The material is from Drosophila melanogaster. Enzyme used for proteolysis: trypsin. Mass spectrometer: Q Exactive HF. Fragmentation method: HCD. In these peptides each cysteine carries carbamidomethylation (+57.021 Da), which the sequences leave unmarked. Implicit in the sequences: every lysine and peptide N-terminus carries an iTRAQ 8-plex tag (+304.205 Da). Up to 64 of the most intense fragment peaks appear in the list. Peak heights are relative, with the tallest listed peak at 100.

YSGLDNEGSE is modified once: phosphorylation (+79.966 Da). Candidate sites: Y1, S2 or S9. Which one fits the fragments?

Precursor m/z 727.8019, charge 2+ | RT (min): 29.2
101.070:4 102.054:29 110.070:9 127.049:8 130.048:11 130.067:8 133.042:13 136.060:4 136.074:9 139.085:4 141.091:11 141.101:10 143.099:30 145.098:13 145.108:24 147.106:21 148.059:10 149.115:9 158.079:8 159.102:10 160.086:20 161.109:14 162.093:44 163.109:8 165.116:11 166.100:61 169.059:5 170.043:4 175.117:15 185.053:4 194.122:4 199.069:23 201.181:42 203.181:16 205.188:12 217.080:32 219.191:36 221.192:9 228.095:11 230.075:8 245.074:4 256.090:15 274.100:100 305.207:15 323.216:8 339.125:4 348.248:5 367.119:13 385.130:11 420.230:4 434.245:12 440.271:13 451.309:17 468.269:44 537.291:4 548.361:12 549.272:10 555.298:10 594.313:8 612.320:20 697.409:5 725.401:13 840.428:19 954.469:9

site: S9 | peptide: YSGLDNEGS(+79.97)E. It is S9, and not S2, that fits b3+ at 612.320, b4+ at 725.401 and b5+ at 840.428. With the modification on S9 there is a fit to b1+ at 468.269, b3+ at 612.320 and b5+ at 840.428; with it on Y1 there is not.

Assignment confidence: 99%
Fragment ions: 148.06 y1+, 468.27 b1+, 555.30 b2+, 612.32 b3+, 725.40 b4+, 840.43 b5+, 954.47 b6+, 130.05 y1-H2O+, 217.08 y2-H3PO4+, 274.10 y3-H3PO4+, 537.29 b2-H2O+, 594.31 b3-H2O+, 440.27 a1+, 697.41 a4+, 102.05 imm E, 136.07 imm Y, 305.21 tag ion